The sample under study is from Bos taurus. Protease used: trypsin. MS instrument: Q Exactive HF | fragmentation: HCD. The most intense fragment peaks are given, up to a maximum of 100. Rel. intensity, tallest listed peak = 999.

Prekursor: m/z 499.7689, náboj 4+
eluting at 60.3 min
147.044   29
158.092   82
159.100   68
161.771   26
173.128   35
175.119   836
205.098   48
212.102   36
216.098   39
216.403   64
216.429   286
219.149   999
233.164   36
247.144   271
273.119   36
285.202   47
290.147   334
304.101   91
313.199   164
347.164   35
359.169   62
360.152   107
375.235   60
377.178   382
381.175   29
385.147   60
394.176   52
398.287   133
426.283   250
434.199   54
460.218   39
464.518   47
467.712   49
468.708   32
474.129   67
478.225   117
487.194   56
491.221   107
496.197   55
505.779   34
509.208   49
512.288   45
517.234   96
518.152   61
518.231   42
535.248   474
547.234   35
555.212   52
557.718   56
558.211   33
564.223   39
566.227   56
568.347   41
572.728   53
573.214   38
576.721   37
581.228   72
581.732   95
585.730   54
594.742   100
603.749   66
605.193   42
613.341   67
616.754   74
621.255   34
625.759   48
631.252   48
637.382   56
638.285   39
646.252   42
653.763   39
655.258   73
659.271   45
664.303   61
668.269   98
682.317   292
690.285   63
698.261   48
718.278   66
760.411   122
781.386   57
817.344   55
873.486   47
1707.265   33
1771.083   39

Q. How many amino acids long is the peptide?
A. Number of residues: 17.

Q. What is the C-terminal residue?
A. Arginine, i.e. R.

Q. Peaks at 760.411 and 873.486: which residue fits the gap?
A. That is a gap of 113.075, so it matches leucine or isoleucine (L/I) (residue mass 113.084).

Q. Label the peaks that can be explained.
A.
175.12	y1
426.28	b4
313.20	b3
398.29	a4
760.41	y6
158.09	y1-NH3
613.34	y5
375.24	y3
487.19	internal SFDH
637.38	b6
285.20	a3
873.49	y7
512.29	y4
505.78	y8++

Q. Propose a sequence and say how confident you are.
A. {"RGVIPNSFDHIFTHISR": 0.99}